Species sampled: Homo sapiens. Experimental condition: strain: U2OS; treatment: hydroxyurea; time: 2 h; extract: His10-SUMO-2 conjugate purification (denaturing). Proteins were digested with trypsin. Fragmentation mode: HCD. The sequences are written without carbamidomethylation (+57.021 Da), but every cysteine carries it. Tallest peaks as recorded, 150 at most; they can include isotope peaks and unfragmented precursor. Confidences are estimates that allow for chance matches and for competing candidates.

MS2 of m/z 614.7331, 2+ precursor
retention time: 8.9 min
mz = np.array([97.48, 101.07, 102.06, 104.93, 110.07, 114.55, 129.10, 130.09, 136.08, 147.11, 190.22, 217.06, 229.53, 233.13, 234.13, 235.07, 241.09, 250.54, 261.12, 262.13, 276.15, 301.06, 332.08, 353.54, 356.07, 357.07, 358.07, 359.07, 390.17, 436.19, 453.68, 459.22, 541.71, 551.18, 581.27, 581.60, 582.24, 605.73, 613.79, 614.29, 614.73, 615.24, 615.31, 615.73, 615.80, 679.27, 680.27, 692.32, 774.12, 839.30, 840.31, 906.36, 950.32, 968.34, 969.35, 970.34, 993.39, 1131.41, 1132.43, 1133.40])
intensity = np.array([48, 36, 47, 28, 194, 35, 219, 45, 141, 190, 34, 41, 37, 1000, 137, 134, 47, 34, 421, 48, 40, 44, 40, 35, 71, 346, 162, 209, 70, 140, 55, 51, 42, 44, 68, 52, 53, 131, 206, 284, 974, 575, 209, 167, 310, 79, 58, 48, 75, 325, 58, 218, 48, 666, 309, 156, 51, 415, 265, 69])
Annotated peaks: 147.11: y1 +K, 276.15: y2 +E, 436.19: y3 +C, 679.27: y5 +NE, 839.30: y6 +C, 968.34: y7 +E, 1131.41: y8 +Y, 261.12: b2 +PY, 390.17: b3 +E, 129.10: y1-18, 130.09: y1-17, 233.13: a2, 605.73: parent-18(2+), 614.73: parent(2+), 102.06: immonium E, 136.08: immonium Y, 234.13: a2 13C, 262.13: b2 13C, 615.24: parent(2+) 13C, 680.27: y5 13C, 840.31: y6 13C, 969.35: y7 13C
Candidate: PYECNECEK
Est. probability: 70%
Next best: PYQ[Deamidated]CNECEK (20%)